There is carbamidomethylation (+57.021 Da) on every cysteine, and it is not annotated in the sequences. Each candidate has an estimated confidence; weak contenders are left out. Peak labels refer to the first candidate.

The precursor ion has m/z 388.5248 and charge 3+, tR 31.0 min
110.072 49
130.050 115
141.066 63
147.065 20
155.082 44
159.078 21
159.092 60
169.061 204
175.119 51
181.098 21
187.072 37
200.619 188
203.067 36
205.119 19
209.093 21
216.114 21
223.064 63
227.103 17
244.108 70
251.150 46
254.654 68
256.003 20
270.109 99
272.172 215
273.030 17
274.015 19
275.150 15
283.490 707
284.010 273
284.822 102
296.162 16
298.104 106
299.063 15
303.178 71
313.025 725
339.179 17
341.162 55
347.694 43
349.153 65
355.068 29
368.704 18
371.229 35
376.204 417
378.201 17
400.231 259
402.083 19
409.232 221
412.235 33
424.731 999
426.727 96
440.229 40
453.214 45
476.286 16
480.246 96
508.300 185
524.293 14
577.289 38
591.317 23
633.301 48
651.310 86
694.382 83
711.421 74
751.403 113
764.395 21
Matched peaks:
m/z 175.12: y1
m/z 272.17: y2
m/z 409.23: y3
m/z 205.12: y3 2+
m/z 508.30: y4
m/z 254.65: y4 2+
m/z 694.38: y5
m/z 347.69: y5 2+
m/z 751.40: y6
m/z 376.20: y6 2+
m/z 424.73: y7 2+
m/z 283.49: y7 3+
m/z 187.07: b2
m/z 339.18: y5-NH3 2+
m/z 480.25: y8-H2O 2+
m/z 169.06: b2-H2O
m/z 298.10: b3-H2O
m/z 159.08: a2
m/z 155.08: internal PG
m/z 209.09: internal EP-H2O
m/z 216.11: internal GW-CO
m/z 227.10: internal EP
m/z 244.11: internal GW
m/z 341.16: internal PGW
m/z 440.23: internal PGWV
m/z 577.29: internal PGWVH
m/z 110.07: Imm-H
m/z 159.09: Imm-W
Putative IDs:
- EGEPGWVHPR, 0.99
Molecular formula: C52H74N16O15; Bond coverage: 8 of 9; Taxon: Homo sapiens; Neutral mass: 1162.553 Da; Residues whose order the peaks leave open: E1-G2
Likely also present: SDLHPTLPAGR (3+, m/z 388.54): b2 203.07, y3 303.18, y4 400.23, b6 651.31, y7 711.42, b7 764.40

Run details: The analysed material came from Homo sapiens. Enzymatic digestion was performed using trypsin. MS2 fragmentation method: HCD.